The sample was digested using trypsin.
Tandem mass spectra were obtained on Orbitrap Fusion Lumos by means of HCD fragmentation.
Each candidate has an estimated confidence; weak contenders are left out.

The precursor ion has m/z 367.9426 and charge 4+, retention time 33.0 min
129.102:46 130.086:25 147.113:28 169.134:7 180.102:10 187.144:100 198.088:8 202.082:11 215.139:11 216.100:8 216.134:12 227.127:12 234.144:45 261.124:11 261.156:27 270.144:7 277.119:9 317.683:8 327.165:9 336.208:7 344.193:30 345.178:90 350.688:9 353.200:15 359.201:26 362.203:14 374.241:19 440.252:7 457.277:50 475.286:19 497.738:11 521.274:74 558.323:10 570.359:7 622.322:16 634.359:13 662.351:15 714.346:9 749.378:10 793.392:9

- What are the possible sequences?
  KKEFEMSNLQSK
ID confidence: confident, 99%

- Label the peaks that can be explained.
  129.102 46 b2++
130.086 25 y1-NH3
147.113 28 y1
169.134 7 ?
180.102 10 ?
187.144 100 ?
198.088 8 internal-QS-H2O
202.082 11 internal-SN
215.139 11 ?
216.100 8 internal-QS
216.134 12 y2-H2O
227.127 12 ?
234.144 45 y2
261.124 11 ?
261.156 27 ?
270.144 7 ?
277.119 9 internal-EF
317.683 8 ?
327.165 9 ?
336.208 7 ?
344.193 30 y3-H2O
345.178 90 y3-NH3
350.688 9 ?
353.200 15 ?
359.201 26 ?
362.203 14 y3
374.241 19 ?
440.252 7 ?
457.277 50 y4-H2O
475.286 19 y4
497.738 11 b8++
521.274 74 ?
558.323 10 ?
570.359 7 ?
622.322 16 ?
634.359 13 ?
662.351 15 b5
714.346 9 ?
749.378 10 ?
793.392 9 b6
Likely interfering peptide: TIM(+15.99)IGGK/2 at m/z 368.21, with b2 215.139, y3 261.156, y4 374.241, y5 521.274, y6 634.359